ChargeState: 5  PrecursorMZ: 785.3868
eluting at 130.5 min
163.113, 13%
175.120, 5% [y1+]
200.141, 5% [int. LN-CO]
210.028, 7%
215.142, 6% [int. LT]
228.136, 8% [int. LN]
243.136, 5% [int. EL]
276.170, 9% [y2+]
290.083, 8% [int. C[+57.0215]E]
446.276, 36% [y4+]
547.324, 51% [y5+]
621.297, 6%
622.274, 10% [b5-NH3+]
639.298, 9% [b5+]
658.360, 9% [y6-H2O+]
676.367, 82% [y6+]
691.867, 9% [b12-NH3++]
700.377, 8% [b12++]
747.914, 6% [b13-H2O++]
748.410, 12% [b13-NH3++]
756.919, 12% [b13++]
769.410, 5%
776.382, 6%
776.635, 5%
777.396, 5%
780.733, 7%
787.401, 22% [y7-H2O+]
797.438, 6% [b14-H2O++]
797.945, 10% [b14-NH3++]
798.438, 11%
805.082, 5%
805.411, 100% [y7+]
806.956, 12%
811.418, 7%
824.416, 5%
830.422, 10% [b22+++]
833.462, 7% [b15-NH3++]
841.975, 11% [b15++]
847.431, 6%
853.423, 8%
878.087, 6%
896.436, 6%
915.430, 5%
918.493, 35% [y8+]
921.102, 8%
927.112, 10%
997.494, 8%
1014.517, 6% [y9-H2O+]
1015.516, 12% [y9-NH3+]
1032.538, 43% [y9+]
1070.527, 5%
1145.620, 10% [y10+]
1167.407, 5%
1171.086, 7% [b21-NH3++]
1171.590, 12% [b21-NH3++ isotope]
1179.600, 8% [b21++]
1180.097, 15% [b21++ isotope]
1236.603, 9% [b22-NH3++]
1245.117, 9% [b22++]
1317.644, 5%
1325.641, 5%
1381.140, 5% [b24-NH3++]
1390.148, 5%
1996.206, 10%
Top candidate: QMELHPDKPPILLVAGKDDMEMC[+57.0215]ELNLEETGLTR (90%)
Molecular formula: C167H276N44O56S4
Calculated monoisotopic mass: 3921.8985 Da
Mass error: -0.2 ppm
Cleavages seen: 15 of 33
Protein match: Unconventional myosin-VI (MYO6, Q9UM54)
Residues: 1214-1247
Organism: Homo sapiens
Order not shown by the fragments: Q1-H5, P6-L12, V14-A15, G16-E21, C23-E24, G31-L32

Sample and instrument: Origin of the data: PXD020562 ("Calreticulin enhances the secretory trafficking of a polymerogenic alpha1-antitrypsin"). Sample source (organism): Homo sapiens. The sample: strain: Huh7.5; material: hepatoma cells; treatment: transfected with eYFP-ATZ; extract: GFP-Trap pull-down of eYFP-ATZ. Peptides were produced with trypsin as the protease. Fragmentation = HCD.